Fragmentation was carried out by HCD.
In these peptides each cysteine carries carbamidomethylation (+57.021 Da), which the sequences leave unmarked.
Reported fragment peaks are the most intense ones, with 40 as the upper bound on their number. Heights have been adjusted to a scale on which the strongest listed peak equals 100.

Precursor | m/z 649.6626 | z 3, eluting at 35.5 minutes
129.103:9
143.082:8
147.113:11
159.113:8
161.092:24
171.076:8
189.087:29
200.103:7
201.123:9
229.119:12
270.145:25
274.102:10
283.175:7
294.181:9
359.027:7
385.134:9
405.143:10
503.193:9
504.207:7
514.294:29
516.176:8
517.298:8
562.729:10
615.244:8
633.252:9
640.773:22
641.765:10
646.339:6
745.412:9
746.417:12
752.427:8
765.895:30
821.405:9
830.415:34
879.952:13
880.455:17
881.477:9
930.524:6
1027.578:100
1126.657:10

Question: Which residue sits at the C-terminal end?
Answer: K = lysine.

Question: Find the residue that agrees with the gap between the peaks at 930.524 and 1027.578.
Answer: The gap is 97.054, which matches proline (P), residue mass 97.053.

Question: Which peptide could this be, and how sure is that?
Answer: TSVEGSEMVPGKVELQEK
Reliability: confident, 99%
Not ruled out: none in contention

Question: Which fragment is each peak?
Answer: {"y1-H2O": 129.103, "y1": 147.113, "a2": 161.092, "b2-H2O": 171.076, "b2": 189.087, "VE-CO internal": 201.123, "VE internal": 229.119, "b3-H2O": 270.145, "EGS internal": 274.102, "PGK internal": 283.175, "GSEM internal": 405.143, "y9^2+": 514.294, "y4": 517.298, "y5": 646.339, "y6": 745.412, "y14^2+": 765.895, "y15-H2O^2+": 821.405, "y15^2+": 830.415, "y16^2+": 879.952, "y16^2+ isotope": 880.455, "y8": 930.524, "y9": 1027.578, "y10": 1126.657}

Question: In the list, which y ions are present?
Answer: y1, y4, y5, y6, y8, y9, y10, y14, y15 and y16.

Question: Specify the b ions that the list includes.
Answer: b2.

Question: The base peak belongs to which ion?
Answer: For m/z 1027.578, the assignment is y9: the last 9 residues (PGKVELQEK), charge 1+.

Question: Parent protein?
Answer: Regulator of chromosome condensation (RCC1, P18754), residues 103 to 120.